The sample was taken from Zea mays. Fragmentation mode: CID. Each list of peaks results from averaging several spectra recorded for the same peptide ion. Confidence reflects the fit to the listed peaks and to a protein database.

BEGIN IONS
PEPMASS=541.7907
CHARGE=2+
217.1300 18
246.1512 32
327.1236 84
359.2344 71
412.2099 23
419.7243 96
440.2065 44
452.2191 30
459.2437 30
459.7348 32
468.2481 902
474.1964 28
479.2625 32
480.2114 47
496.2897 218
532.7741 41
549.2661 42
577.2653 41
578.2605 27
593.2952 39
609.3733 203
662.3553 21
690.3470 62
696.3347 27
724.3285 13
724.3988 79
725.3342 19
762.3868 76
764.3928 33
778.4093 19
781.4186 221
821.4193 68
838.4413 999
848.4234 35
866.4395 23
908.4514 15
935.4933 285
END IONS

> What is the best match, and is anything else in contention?
FPGGDLHLAR
Confidence: 0.99
Other possibilities: n/a

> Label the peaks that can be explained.
y2 = 246.1512, y3 = 359.2344, y4 = 496.2897, y5 = 609.3733, y6 = 724.3988, y7 = 781.4186, y8 = 838.4413, y8²⁺ = 419.7243, y9 = 935.4933, y9²⁺ = 468.2481, b5 = 474.1964, b7 = 724.3285, b9 = 908.4514, y4-NH3 = 479.2625, y7-NH3 = 764.3928, y8-NH3 = 821.4193, y9-H2O²⁺ = 459.2437, y9-NH3²⁺ = 459.7348, a2 = 217.1300, a7 = 696.3347, p-H2O²⁺ = 532.7741, int PGGD = 327.1236, int PGGDL = 440.2065, int PGGDLH = 577.2653, int PGGDLH isotope = 578.2605

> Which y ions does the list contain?
y2, y3, y4, y5, y6, y7, y8 and y9.